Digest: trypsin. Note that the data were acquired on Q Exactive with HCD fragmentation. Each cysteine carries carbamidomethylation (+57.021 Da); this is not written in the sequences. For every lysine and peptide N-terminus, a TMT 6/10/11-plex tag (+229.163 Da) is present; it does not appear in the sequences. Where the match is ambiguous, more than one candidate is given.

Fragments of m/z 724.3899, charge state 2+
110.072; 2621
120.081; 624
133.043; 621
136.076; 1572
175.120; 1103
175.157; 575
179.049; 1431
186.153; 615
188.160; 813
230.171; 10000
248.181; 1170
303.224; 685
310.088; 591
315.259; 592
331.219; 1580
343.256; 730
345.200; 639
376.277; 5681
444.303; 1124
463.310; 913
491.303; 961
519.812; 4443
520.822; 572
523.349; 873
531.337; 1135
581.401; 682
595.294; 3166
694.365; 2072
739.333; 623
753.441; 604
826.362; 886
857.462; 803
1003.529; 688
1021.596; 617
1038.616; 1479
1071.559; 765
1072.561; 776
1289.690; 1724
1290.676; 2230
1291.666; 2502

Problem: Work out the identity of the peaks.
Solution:
imm. F 120.081
imm. C(cam) 133.043
imm. Y 136.076
cleaved tag 230.171
b1 345.200
y1 376.277
y2 523.349
b4 739.333
b5 826.362

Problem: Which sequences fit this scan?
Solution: DCYASVFK (very strong)

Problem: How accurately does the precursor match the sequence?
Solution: m/z (calc) = 724.3864; error = +4.8 ppm.

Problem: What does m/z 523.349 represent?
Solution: That's y2 at m/z 523.349, in other words the last 2 residues (FK), charge 1+.

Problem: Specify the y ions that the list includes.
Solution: y1 and y2.

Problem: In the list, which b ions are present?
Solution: b1, b4 and b5.